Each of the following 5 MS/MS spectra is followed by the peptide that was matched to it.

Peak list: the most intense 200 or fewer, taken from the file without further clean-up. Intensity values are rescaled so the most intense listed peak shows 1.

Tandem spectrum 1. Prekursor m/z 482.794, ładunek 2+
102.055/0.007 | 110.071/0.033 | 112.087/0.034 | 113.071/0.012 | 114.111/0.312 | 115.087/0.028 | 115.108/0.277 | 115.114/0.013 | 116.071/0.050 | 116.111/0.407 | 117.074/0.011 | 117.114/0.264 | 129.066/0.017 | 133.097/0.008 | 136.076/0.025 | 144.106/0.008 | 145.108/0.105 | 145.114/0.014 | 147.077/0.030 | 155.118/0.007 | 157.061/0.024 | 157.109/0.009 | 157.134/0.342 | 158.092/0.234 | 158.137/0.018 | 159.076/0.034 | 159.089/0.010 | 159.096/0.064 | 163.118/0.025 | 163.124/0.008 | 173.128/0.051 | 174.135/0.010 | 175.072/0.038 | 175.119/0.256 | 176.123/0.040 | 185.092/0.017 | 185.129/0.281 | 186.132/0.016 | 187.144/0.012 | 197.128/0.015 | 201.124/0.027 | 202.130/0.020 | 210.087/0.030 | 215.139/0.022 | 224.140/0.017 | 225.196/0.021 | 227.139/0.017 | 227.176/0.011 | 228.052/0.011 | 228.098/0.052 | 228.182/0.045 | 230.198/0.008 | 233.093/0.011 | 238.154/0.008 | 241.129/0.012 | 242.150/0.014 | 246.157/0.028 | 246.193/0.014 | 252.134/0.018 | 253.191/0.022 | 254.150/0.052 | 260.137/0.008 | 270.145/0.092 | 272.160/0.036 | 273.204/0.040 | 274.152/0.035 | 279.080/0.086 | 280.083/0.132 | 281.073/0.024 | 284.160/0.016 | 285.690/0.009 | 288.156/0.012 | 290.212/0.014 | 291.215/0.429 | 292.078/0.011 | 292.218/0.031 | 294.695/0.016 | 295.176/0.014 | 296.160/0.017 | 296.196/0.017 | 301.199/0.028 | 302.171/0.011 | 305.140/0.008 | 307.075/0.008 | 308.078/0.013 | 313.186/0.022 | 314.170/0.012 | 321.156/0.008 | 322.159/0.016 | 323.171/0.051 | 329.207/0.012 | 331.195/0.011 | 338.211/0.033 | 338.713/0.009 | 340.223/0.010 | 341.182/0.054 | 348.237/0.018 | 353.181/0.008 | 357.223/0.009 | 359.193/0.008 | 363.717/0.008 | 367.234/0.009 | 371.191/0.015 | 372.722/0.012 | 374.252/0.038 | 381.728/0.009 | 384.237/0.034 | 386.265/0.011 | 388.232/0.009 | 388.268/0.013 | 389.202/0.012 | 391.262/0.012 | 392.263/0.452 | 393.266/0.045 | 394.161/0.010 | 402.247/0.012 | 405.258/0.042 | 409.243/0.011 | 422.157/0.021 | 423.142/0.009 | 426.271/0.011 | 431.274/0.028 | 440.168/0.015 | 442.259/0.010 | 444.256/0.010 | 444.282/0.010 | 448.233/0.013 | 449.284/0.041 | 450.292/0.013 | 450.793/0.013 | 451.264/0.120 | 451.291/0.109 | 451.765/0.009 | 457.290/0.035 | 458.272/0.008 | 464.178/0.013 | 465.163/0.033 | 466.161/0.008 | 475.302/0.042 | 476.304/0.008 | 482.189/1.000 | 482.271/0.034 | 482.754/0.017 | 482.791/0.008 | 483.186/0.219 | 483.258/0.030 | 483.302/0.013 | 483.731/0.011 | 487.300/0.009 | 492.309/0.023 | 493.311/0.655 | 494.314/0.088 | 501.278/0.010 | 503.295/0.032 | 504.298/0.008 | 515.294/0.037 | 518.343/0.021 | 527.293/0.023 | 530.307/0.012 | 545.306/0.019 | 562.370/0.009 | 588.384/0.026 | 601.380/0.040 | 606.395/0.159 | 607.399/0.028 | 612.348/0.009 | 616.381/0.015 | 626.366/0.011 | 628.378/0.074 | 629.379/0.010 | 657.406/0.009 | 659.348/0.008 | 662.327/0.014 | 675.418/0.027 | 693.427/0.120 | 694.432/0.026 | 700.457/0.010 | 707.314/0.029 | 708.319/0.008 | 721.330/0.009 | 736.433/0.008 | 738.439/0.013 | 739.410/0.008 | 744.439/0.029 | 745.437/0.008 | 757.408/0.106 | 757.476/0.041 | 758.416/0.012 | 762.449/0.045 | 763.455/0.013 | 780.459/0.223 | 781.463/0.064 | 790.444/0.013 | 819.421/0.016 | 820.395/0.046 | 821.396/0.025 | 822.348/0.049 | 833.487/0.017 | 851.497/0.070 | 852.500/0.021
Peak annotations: 291.215 y1, 392.263 y2, 493.311 y3, 606.395 y4, 693.427 y5, 780.459 y6, 851.497 y7, 185.129 b2, 272.160 b3, 359.193 b4, 273.204 y1-18, 374.252 y2-18, 475.302 y3-18, 588.384 y4-18, 294.695 y4-18(2+), 675.418 y5-18, 338.211 y5-18(2+), 762.449 y6-18, 381.728 y6-18(2+), 833.487 y7-18, 254.150 b3-18, 341.182 b4-18, 157.134 a2, 331.195 a4, 482.791 precursor(2+), 147.077 internal-SS-28, 157.061 internal-SS-18, 159.076 internal-AS, 173.128 internal-SL-28, 175.072 internal-SS, 187.144 internal-LT-28, 197.128 internal-LT-18, 201.124 internal-SL, 215.139 internal-LT, 270.145 internal-SSL-18, 284.160 internal-SLT-18, 288.156 internal-SSL, 302.171 internal-SLT, 389.202 internal-SSLT, 145.108 cleaved tag, 114.111 reporter, 115.108 reporter, 115.114 reporter, 116.111 reporter, 117.114 reporter, 158.137 a2 isotope, 186.132 b2 isotope, 292.218 y1 isotope, 338.713 y5-18(2+) isotope, 393.266 y2 isotope, 476.304 y3-18 isotope, 494.314 y3 isotope, 607.399 y4 isotope, 694.432 y5 isotope, 763.455 y6-18 isotope, 781.463 y6 isotope, 852.500 y7 isotope
Candidate: LASSLTTK[+144.1021] [secure, 99%]

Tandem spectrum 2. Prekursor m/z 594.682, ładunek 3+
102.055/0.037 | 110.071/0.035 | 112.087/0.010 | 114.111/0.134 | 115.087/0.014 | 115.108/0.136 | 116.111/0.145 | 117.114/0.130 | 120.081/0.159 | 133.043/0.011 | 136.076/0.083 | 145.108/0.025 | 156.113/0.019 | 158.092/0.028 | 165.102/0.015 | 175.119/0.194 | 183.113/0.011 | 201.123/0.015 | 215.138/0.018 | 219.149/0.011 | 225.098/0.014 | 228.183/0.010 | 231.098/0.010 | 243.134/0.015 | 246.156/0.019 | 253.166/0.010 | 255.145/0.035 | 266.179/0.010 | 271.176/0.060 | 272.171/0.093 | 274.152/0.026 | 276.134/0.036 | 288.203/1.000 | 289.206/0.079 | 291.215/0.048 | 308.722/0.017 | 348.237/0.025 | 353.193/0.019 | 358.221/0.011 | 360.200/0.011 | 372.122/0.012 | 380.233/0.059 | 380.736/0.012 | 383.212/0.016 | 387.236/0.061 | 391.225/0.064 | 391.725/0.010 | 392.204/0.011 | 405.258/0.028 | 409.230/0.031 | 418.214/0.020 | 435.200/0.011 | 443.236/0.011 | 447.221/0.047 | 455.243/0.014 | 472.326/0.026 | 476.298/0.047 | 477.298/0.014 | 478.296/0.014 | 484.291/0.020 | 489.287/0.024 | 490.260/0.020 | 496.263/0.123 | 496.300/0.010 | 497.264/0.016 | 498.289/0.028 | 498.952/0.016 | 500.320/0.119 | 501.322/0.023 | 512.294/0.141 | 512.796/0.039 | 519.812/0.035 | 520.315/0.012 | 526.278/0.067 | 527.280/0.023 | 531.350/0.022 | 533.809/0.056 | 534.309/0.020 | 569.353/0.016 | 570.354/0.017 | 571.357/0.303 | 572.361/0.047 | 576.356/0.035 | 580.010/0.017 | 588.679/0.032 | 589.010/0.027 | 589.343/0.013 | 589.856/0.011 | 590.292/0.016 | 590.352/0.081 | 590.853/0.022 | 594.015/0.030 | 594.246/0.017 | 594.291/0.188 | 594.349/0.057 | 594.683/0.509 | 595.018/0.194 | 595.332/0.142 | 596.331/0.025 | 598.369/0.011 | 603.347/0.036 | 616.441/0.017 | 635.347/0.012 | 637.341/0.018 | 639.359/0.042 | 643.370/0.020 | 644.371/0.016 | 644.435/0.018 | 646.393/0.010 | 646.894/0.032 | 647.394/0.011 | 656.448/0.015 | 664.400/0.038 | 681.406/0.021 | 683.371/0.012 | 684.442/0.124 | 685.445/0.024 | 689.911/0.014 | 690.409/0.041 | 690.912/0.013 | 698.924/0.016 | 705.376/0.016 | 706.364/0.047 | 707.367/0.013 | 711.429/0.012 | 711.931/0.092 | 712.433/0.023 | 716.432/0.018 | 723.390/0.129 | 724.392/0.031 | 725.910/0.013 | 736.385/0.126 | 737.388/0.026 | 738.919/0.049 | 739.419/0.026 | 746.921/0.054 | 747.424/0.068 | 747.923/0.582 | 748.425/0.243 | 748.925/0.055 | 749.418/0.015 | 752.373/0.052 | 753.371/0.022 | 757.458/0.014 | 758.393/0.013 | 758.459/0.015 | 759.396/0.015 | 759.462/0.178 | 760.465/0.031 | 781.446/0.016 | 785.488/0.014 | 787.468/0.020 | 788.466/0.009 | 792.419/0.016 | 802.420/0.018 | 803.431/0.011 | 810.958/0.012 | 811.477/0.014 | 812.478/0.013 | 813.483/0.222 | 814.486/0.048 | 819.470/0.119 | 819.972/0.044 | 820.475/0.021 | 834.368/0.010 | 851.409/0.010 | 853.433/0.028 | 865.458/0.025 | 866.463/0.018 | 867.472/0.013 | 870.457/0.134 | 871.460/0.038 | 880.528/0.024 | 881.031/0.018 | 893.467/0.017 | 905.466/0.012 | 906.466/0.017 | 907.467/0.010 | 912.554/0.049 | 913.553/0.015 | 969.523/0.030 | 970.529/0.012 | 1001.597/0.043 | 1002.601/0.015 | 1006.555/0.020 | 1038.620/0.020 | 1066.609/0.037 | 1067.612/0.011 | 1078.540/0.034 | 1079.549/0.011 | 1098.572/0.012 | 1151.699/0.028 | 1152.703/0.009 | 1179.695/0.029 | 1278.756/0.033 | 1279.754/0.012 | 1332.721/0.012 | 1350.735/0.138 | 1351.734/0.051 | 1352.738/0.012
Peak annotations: 175.119 y1, 288.203 y2, 490.260 y4, 603.347 y5, 716.432 y6, 787.468 y7, 1001.597 y9, 683.371 y12(2+), 531.350 b2, 266.179 b2(2+), 644.435 b3, 781.446 b4, 391.225 b4(2+), 498.289 b6(2+), 1066.609 b7, 533.809 b7(2+), 1179.695 b8, 590.352 b8(2+), 646.894 b9(2+), 690.409 b10(2+), 747.923 b11(2+), 158.092 y1-17, 271.176 y2-17, 489.287 b6-18(2+), 681.406 b10-18(2+), 738.919 b11-18(2+), 616.441 a3, 1038.620 a7, 1151.699 a8, 588.679 precursor-18(3+), 594.683 precursor(3+), 112.087 imm(R-17), 145.108 cleaved tag, 114.111 reporter, 115.108 reporter, 116.111 reporter, 117.114 reporter, 289.206 y2 isotope, 391.725 b4(2+) isotope, 534.309 b7(2+) isotope, 589.010 precursor-18(3+) isotope, 589.343 precursor-18(3+) 2nd isotope, 590.853 b8(2+) isotope, 595.018 precursor(3+) isotope, 647.394 b9(2+) isotope, 690.912 b10(2+) isotope, 739.419 b11-18(2+) isotope, 748.425 b11(2+) isotope, 748.925 b11(2+) 2nd isotope, 788.466 y7 isotope, 1002.601 y9 isotope, 1067.612 b7 isotope, 1152.703 a8 isotope
Candidate: [+144.1021]-K[+144.1021]NIDLTAIISDLR plus a sodium ion in place of a proton (+21.982 Da), site not determined [probable, 90%]

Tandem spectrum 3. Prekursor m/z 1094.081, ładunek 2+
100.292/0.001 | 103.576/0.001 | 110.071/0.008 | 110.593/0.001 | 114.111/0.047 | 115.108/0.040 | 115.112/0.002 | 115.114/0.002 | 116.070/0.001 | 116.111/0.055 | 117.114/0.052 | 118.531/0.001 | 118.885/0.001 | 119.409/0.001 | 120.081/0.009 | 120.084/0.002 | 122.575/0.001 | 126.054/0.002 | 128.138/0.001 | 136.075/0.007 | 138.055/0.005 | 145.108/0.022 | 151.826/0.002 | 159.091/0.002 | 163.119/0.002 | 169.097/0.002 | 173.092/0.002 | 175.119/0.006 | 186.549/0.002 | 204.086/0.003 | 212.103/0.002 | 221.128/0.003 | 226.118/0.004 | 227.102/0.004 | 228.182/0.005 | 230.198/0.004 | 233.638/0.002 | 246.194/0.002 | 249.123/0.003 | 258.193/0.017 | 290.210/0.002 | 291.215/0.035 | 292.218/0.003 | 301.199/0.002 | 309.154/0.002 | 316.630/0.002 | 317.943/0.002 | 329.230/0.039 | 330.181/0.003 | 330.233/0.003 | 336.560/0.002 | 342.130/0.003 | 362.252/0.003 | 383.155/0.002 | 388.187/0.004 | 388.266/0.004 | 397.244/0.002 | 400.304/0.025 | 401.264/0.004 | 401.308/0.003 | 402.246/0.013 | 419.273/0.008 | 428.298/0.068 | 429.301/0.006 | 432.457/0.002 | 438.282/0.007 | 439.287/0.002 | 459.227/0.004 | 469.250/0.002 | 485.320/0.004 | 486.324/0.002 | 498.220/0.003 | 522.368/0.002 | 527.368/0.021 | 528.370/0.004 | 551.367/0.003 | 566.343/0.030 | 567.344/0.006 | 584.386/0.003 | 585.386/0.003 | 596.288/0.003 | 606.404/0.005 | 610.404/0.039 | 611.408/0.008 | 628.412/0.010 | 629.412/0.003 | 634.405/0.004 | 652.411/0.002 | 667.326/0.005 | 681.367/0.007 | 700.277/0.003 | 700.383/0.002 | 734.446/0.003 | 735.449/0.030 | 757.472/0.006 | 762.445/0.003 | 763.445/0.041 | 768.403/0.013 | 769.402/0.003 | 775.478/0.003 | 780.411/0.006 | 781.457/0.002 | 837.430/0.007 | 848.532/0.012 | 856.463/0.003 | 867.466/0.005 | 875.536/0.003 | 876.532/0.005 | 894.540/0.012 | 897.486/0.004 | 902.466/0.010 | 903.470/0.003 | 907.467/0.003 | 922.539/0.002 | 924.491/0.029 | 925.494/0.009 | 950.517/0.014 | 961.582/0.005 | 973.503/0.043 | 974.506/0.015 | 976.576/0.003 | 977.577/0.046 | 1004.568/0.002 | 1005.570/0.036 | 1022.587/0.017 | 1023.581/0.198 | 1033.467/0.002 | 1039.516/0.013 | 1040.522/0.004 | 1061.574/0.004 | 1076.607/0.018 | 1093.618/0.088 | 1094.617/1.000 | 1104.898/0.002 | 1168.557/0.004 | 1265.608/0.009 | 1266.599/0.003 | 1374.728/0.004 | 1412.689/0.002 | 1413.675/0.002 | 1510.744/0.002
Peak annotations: 291.215 y1, 419.273 y2, 566.343 y3, 681.367 y4, 768.403 y5, 867.466 y6, 924.491 y7, 1039.516 y8, 1168.557 y9, 1265.608 y10, 1412.689 y11, 258.193 b1, 329.230 b2, 428.298 b3, 527.368 b4, 628.412 b5, 775.478 b6, 922.539 b7, 401.264 y2-18, 402.246 y2-17, 907.467 y7-17, 610.404 b5-18, 757.472 b6-18, 230.198 a1, 400.304 a3, 342.130 internal-PEN[+0.9840], 498.220 internal-PEN[+0.9840]GV, 120.081 imm(F), 145.108 cleaved tag, 114.111 reporter, 115.108 reporter, 115.112 reporter, 115.114 reporter, 116.111 reporter, 117.114 reporter, 292.218 y1 isotope, 330.233 b2 isotope, 401.308 a3 isotope, 429.301 b3 isotope, 528.370 b4 isotope, 567.344 y3 isotope, 611.408 b5-18 isotope, 629.412 b5 isotope, 769.402 y5 isotope, 925.494 y7 isotope, 1040.522 y8 isotope
Candidate: [+144.1021]-IAVVTFFPEN[+0.9840]GVSDFQK[+144.1021] [secure, 99%]

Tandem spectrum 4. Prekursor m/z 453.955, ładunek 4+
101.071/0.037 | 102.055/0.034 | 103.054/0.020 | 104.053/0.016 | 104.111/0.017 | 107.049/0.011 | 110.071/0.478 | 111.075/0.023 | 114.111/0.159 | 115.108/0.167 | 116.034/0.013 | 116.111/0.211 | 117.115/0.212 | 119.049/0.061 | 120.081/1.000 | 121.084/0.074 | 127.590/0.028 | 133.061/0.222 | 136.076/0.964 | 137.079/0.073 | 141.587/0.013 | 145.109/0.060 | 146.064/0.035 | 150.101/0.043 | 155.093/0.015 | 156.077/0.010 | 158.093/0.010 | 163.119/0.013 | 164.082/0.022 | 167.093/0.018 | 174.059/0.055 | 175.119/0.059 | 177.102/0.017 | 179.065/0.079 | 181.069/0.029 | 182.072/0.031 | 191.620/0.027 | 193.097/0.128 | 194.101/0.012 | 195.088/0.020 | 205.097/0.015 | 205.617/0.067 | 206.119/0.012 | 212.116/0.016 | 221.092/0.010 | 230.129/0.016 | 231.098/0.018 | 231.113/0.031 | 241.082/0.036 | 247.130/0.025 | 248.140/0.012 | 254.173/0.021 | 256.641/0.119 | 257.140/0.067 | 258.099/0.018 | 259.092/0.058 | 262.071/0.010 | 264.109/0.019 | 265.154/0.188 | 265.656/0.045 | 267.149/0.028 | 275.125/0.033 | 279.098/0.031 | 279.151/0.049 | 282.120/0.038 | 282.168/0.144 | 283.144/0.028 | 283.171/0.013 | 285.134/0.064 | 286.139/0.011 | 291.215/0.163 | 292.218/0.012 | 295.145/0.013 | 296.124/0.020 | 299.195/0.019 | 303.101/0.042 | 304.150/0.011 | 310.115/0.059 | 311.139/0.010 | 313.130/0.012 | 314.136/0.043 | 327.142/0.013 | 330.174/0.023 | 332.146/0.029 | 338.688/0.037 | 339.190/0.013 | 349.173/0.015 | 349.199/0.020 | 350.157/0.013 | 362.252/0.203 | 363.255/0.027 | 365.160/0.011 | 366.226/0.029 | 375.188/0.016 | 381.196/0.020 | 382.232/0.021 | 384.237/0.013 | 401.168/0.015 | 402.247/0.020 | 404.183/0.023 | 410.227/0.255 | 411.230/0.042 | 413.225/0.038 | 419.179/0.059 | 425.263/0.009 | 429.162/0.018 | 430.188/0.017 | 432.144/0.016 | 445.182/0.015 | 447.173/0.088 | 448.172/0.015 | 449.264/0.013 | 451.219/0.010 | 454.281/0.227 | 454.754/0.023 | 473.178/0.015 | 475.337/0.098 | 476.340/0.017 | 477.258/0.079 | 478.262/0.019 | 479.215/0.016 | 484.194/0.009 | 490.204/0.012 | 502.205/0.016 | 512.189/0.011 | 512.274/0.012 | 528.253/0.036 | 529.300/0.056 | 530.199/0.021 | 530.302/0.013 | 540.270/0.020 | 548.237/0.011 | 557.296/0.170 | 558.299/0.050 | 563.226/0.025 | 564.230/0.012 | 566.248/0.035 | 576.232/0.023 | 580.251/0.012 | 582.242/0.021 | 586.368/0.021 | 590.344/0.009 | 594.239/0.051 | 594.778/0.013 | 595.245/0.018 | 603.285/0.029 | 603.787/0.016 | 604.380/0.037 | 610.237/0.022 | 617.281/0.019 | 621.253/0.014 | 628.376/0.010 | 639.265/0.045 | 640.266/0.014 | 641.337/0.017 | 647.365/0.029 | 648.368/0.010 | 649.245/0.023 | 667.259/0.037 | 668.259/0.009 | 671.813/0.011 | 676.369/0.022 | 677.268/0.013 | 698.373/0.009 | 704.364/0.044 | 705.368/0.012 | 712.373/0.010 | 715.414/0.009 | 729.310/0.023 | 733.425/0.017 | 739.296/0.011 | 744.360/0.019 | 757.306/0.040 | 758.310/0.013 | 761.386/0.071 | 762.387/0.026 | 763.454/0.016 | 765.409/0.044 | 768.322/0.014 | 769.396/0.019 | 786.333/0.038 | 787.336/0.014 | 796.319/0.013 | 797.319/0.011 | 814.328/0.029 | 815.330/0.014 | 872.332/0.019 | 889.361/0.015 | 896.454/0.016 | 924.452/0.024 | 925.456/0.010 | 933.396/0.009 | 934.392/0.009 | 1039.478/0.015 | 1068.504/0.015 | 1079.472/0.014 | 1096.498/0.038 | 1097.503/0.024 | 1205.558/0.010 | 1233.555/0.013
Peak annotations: 133.061 y1, 296.124 y2, 580.251 y4, 889.361 y7, 445.182 y7(2+), 282.168 b1, 141.587 b1(2+), 410.227 b2, 205.617 b2(2+), 557.296 b3, 279.151 b3(2+), 704.364 b4, 761.386 b5, 381.196 b5(2+), 924.452 b6, 1039.478 b7, 1096.498 b8, 1233.555 b9, 617.281 b9(2+), 279.098 y2-17, 563.226 y4-17, 757.306 y6-17, 872.332 y7-17, 540.270 b3-17, 744.360 b5-17, 1079.472 b8-17, 254.173 a1, 382.232 a2, 529.300 a3, 676.369 a4, 896.454 a6, 1068.504 a8, 1205.558 a9, 167.093 internal-GH-28, 177.102 internal-FG-28, 193.097 internal-GY-28, 195.088 internal-GH, 205.097 internal-FG, 221.092 internal-GY, 247.130 internal-HH-28, 257.140 internal-HF-28, 267.149 internal-FF-28, 275.125 internal-HH, 283.144 internal-FY-28, 285.134 internal-HF, 295.145 internal-FF, 310.115 internal-N[+0.9840]GH, 311.139 internal-FY, 332.146 internal-GHH, 447.173 internal-N[+0.9840]GHH, 473.178 internal-YN[+0.9840]GH, 479.215 internal-GHHF, 101.071 imm(Q), 110.071 imm(H), 120.081 imm(F), 136.076 imm(Y), 145.109 cleaved tag, 114.111 reporter, 115.108 reporter, 116.111 reporter, 117.115 reporter, 111.075 imm(H) isotope, 121.084 imm(F) isotope, 137.079 imm(Y) isotope, 194.101 internal-GY-28 isotope, 206.119 b2(2+) isotope, 283.171 b1 isotope, 286.139 internal-HF isotope, 411.230 b2 isotope, 448.172 internal-N[+0.9840]GHH isotope, 530.302 a3 isotope, 558.299 b3 isotope, 564.230 y4-17 isotope, 705.368 b4 isotope, 758.310 y6-17 isotope, 762.387 b5 isotope, 925.456 b6 isotope, 1097.503 b8 isotope
Candidate: [+144.1021]-HQFFGYN[+0.9840]GHHFYN [secure, 98%]

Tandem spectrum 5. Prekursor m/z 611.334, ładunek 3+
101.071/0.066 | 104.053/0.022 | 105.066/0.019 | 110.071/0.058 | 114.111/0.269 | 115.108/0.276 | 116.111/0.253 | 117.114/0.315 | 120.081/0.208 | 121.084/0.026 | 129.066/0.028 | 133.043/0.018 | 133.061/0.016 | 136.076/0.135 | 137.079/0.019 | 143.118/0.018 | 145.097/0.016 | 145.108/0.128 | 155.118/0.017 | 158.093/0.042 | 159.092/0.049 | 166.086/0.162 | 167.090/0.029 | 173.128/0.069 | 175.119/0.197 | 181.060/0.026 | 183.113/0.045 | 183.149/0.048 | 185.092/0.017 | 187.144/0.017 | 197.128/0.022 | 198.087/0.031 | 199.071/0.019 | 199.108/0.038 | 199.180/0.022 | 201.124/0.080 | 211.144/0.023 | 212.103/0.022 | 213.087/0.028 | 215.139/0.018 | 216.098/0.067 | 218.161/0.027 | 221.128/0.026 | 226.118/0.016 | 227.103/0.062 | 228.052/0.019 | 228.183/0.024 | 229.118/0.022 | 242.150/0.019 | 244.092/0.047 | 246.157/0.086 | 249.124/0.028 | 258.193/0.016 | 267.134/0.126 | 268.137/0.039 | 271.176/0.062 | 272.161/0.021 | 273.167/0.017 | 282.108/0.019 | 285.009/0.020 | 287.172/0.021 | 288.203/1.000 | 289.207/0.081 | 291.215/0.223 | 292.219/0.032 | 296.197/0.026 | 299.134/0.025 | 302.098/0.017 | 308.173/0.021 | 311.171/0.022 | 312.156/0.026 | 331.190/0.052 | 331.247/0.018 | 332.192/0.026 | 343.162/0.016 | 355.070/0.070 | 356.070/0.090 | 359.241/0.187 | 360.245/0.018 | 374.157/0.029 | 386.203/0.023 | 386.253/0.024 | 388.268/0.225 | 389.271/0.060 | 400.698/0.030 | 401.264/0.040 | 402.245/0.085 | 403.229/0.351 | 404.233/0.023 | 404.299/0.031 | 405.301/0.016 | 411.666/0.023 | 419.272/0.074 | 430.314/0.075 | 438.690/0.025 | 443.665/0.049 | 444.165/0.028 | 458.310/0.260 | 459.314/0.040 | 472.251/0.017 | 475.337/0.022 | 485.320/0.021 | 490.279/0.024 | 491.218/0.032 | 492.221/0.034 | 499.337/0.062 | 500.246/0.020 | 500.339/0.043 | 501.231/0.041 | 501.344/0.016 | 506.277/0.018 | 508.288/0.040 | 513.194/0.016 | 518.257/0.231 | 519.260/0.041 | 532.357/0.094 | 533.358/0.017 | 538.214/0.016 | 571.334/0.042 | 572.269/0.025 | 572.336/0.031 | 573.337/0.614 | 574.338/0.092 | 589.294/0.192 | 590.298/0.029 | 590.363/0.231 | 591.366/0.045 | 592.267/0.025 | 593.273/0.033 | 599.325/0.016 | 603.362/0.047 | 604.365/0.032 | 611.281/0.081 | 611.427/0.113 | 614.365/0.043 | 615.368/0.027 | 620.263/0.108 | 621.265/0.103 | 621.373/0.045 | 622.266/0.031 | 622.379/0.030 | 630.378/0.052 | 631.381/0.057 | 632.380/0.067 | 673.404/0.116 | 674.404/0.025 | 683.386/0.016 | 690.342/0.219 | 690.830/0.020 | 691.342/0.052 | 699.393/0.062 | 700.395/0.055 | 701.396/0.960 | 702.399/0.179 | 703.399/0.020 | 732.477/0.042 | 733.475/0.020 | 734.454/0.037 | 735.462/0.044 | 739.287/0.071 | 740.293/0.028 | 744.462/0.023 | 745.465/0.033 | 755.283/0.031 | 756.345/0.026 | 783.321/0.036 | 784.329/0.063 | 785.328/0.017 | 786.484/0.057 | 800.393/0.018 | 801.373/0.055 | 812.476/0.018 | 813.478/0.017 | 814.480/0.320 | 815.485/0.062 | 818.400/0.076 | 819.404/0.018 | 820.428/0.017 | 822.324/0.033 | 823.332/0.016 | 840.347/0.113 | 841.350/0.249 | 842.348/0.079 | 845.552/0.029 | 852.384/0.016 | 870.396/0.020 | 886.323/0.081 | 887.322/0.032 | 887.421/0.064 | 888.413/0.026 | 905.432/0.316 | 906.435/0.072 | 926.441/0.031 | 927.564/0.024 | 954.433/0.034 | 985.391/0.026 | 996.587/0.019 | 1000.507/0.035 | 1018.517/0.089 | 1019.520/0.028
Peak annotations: 175.119 y1, 288.203 y2, 403.229 y3, 518.257 y4, 589.294 y5, 690.342 y6, 818.400 y7, 905.432 y8, 1018.517 y9, 246.157 b1, 359.241 b2, 458.310 b3, 573.337 b4, 701.396 b5, 814.480 b6, 927.564 b7, 158.093 y1-17, 271.176 y2-17, 386.203 y3-17, 500.246 y4-18, 501.231 y4-17, 572.269 y5-17, 800.393 y7-18, 801.373 y7-17, 400.698 y7-18(2+), 887.421 y8-18, 888.413 y8-17, 1000.507 y9-18, 683.386 b5-18, 996.587 b8-18, 218.161 a1, 331.247 a2, 430.314 a3, 673.404 a5, 786.484 a6, 173.128 internal-LS-28, 183.113 internal-LS-18, 198.087 internal-SQ-18, 201.124 internal-LS, 216.098 internal-SQ, 229.118 internal-DL, 242.150 internal-QI, 244.092 internal-DQ, 302.098 internal-AN[+0.9840]D, 343.162 internal-VDQ, 101.071 imm(Q), 145.108 cleaved tag, 114.111 reporter, 115.108 reporter, 116.111 reporter, 117.114 reporter, 289.207 y2 isotope, 360.245 b2 isotope, 404.233 y3 isotope, 459.314 b3 isotope, 519.260 y4 isotope, 574.338 b4 isotope, 590.298 y5 isotope, 674.404 a5 isotope, 691.342 y6 isotope, 702.399 b5 isotope, 703.399 b5 2nd isotope, 815.485 b6 isotope, 819.404 y7 isotope, 906.435 y8 isotope, 1019.520 y9 isotope
Candidate: [+144.1021]-TLVDQILSQTAN[+0.9840]DLR [secure, 99%]

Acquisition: Material from Mus musculus was analysed. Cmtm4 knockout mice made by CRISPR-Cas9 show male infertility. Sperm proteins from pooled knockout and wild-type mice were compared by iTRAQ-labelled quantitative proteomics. Conditions of this sample: material: sperm; itraq mix: Cmtm4 knockout and wild type. Proteins were digested with trypsin. Recorded on Q Exactive.